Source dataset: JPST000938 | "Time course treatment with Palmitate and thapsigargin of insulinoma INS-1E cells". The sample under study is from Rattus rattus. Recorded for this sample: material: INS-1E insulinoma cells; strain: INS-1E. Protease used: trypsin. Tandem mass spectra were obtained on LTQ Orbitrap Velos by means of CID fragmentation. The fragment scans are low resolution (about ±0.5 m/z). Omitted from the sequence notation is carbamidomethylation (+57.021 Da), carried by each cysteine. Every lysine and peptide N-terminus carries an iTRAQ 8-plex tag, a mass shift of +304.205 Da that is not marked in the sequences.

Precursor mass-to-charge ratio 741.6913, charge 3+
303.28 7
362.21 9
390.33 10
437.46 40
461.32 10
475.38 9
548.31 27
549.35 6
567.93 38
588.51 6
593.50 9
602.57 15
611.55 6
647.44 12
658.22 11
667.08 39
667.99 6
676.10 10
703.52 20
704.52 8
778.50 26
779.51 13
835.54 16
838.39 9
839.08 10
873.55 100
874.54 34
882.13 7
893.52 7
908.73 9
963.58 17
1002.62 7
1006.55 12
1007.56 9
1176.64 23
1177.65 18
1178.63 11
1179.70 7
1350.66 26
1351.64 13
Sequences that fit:
- CQEIQNGSEPEVSASQR, 99%
Precursor mass error: -0.9 ppm
Source protein: Protein SGT1 homolog (Sugt1, B0BN85)
Location: 122-138
Residues whose order the peaks leave open: C1-Q2, E3-I4, N6-G7, P10-E11, Q16-R17
Assigned peaks: 303.28 y2 | 390.33 y3 | 461.32 y4 | 548.31 y5 | 647.44 y6 | 873.55 y8 | 437.46 y8(2+) | 1002.62 y9 | 593.50 b2 | 835.54 b4 | 963.58 b5 | 567.93 b7(2+) | 611.55 b8(2+) | 1350.66 b9 | 676.10 b9(2+) | 838.39 b12(2+) | 882.13 b13(2+) | 602.57 b8-H2O(2+) | 667.08 b9-H2O(2+) | 908.73 b14-H2O(2+) | 549.35 y5 iso1 | 874.54 y8 iso1 | 1351.64 b9 iso1